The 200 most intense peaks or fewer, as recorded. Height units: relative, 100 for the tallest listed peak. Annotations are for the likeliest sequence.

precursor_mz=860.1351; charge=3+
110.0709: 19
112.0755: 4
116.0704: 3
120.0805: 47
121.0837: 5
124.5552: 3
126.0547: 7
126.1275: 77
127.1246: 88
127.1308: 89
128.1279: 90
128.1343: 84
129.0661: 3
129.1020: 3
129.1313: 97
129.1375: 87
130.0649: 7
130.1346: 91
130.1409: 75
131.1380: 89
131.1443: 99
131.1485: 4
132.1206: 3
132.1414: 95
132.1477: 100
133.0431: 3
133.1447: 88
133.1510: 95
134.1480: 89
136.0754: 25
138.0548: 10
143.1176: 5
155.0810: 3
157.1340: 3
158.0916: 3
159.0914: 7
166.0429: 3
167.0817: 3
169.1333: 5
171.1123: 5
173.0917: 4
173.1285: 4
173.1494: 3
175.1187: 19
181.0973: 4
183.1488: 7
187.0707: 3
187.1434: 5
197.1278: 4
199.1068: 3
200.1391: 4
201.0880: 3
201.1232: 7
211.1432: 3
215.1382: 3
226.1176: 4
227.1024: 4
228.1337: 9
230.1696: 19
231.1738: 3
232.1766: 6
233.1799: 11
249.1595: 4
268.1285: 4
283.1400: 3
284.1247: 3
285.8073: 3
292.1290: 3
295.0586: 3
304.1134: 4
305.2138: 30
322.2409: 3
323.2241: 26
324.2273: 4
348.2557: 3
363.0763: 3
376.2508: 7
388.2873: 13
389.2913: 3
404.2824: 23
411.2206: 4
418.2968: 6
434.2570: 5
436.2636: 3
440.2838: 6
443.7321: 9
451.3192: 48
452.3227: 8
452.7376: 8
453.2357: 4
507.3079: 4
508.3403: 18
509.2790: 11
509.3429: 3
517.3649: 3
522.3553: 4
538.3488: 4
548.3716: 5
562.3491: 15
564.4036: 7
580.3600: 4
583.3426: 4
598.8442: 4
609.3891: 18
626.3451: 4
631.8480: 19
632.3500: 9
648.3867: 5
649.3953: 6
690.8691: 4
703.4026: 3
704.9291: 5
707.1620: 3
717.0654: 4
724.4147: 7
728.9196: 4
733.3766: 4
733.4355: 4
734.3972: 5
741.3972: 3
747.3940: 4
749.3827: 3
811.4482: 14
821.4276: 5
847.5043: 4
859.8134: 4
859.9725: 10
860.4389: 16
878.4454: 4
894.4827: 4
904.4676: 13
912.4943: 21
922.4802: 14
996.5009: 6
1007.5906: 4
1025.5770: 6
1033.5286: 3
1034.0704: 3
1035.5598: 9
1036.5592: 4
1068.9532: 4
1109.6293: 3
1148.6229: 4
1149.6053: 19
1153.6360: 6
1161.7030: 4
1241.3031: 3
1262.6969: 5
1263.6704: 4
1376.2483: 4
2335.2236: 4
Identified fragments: y1 = 451.3192, y2 = 508.3403, y3 = 609.3891, y4 = 724.4147, y5 = 811.4482, y6 = 912.4943, y7 = 1025.5770, y9 = 1153.6360, b1 = 404.2824, b3 = 562.3491, b5 = 734.3972, b6 = 821.4276, b7 = 922.4802, b8 = 1035.5598, b9 = 1149.6053, b10 = 1262.6969, y6-H2O = 894.4827, b7-H2O = 904.4676, internal YGA = 292.1290, internal TSD = 304.1134, immonium Y = 136.0754, whole tag = 305.2138, tag reporter = 126.1275, tag reporter = 127.1246, tag reporter = 127.1308, tag reporter = 128.1279, tag reporter = 128.1343, tag reporter = 129.1313, tag reporter = 129.1375, tag reporter = 130.1346, tag reporter = 130.1409, tag reporter = 131.1380, tag reporter = 131.1443, tag reporter = 131.1485, tag reporter = 132.1414, tag reporter = 132.1477, tag reporter = 133.1447, tag reporter = 133.1510, tag reporter = 134.1480, y1 iso1 = 452.3227, y2 iso1 = 509.3429, b8 iso1 = 1036.5592
Top hit: [TMTpro]-VSAN[Deamidated]GSTLNIYGALTSDTGK[TMTpro], probability 0.98
Modifications: a TMTpro tag on the N-terminus, deamidation on N4 and a TMTpro tag on K20; Calculated monoisotopic mass: 2577.3783 Da; Precursor mass error: +2.0 ppm; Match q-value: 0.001; Protein match: Hemicentin-1 (HMCN1, Q96RW7); Protein positions: 3297-3316; Taxon: Homo sapiens; Measured neutral mass: 2577.383 Da; Residues whose order the peaks leave open: S2-A3, N4-G5, G12-A13

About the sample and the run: organism=Homo sapiens. Proteins were proteolysed with trypsin. MS instrument: Orbitrap Exploris 480 | fragmentation: HCD.